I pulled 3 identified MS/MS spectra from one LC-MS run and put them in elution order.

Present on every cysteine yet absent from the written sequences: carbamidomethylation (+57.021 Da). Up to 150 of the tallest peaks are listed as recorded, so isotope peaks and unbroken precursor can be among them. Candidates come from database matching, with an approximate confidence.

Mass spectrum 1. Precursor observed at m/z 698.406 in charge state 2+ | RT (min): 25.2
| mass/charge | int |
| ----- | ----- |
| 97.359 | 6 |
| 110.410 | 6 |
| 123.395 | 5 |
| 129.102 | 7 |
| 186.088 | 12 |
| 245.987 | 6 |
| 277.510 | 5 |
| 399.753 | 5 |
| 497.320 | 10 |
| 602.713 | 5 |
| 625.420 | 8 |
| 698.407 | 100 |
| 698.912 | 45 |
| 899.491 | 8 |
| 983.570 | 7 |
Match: GQVKAESAKPPKR [90%]
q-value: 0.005
Peaks accounted for: b2 (186.088), y4 (497.320), y5 (625.420), precursor 2+ (698.407), precursor 2+ isotope (698.912), b9 (899.491), y9 (983.570)

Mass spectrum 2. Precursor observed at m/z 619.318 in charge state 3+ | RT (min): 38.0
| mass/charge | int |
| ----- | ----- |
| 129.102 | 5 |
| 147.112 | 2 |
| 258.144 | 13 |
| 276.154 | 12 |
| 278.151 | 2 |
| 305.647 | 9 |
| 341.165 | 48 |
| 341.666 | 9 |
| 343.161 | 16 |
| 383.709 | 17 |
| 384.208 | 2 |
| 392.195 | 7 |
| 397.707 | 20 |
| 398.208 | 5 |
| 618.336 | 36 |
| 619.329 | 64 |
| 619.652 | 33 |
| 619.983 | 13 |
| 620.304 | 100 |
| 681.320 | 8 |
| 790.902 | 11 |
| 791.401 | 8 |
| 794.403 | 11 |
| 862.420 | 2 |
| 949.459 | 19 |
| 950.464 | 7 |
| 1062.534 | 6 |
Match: RMGHAGAIISGGKGTADEK [90%]
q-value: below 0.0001
Peaks accounted for: y1-H2O (129.102), y1 (147.112), y2-H2O (258.144), y2 (276.154), b6 2+ (305.647), b7 2+ (341.165), b7 2+ isotope (341.666), b8 2+ (397.707), b8 2+ isotope (398.208), b7 (681.320), b17 2+ (790.902), b17 2+ isotope (791.401), b8 (794.403), y9 (862.420), y10 (949.459), y10 isotope (950.464), y11 (1062.534)

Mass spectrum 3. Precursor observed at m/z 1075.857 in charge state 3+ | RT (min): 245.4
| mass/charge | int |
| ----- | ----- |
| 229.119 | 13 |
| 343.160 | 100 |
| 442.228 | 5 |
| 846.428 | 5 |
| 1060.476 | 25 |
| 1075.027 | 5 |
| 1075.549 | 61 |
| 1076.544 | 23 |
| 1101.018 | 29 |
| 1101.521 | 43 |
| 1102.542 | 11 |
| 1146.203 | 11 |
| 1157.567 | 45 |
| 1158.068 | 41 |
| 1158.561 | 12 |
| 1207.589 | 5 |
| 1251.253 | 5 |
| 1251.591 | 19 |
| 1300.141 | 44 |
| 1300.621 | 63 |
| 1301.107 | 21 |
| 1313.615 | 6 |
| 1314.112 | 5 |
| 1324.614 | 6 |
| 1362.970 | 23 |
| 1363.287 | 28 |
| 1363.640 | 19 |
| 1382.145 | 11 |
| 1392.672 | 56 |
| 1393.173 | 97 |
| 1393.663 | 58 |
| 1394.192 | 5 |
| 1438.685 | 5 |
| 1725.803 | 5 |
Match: DINVGQGEVINFDVGVTDQIEHGPFPWSR [90%]
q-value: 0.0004
Peaks accounted for: b2 (229.119), b3 (343.160), b4 (442.228), y7 (846.428), y19 2+ (1101.018), y19 2+ isotope (1101.521), y20 2+ (1157.567), y20 2+ isotope (1158.068), y20 2+ 2nd isotope (1158.561), y10-H2O (1207.589), y23 2+ (1300.141), y25 2+ (1392.672), y25 2+ isotope (1393.173), y25 2+ 2nd isotope (1393.663)

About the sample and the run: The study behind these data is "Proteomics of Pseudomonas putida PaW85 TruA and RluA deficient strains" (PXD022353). Sample origin: Pseudomonas putida KT2440. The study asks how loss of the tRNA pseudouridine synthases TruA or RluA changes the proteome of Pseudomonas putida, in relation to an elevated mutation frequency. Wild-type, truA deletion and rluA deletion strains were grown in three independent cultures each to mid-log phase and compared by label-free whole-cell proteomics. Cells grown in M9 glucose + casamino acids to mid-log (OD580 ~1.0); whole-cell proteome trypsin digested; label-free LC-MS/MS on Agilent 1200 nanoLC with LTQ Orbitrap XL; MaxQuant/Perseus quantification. Recorded for this sample: strain: PaW85 (KT2440 isogenic); material: whole cells; genotype: rluA deletion; medium: M9 glucose + casamino acids; time: mid-log phase. Proteins were digested with trypsin. Mass spectrometer: LTQ Orbitrap XL.